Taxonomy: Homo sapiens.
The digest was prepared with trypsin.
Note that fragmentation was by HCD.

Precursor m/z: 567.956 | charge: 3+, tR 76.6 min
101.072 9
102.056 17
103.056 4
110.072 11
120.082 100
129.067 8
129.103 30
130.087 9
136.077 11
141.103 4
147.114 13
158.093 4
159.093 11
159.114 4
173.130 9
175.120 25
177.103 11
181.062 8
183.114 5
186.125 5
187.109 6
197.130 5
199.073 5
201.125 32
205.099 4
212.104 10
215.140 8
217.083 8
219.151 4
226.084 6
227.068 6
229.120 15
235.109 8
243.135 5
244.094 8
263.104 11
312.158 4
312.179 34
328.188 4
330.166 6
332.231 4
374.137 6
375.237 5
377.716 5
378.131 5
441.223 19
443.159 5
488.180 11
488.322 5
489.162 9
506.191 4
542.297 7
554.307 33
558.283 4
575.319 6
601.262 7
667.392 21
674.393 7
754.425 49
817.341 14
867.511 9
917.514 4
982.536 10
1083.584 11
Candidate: QDFN(+0.98)ITDISLLEHR, 0.98
PTMs: deamidation on N4; Chemical formula: C74H116N20O26; Intensity explained: 75%; Bond coverage: 11 of 13; Protein: Uromodulin (UMOD, P07911); Organism: Homo sapiens; Neutral mass: 1700.846 Da; Stretches of unproven order: Q1-D2, F3-N4
Interpreted peaks: 101.072 a1, 102.056 imm. E, 110.072 imm. H, 120.082 imm. F, 158.093 y1-NH3, 173.130 internal IS-CO, 175.120 y1, 183.114 internal IS-H2O, 197.130 internal IT-H2O, 199.073 internal TD-H2O, 201.125 internal IS, 215.140 internal IT, 217.083 internal TD, 226.084 b2-H2O, 227.068 b2-NH3, 229.120 internal N(+0.98)I, 235.109 internal DF-CO, 243.135 internal LE, 244.094 b2, 263.104 internal DF, 312.158 internal N(+0.98)IT-H2O, 312.179 y2, 330.166 internal N(+0.98)IT, 374.137 b3-NH3, 377.716 y6^2, 378.131 internal DFN(+0.98), 441.223 y3, 488.180 b4-H2O, 489.162 b4-NH3, 506.191 b4, 542.297 y9^2, 554.307 y4, 601.262 b5-H2O, 667.392 y5, 754.425 y6, 817.341 b7-H2O, 867.511 y7, 982.536 y8, 1083.584 y9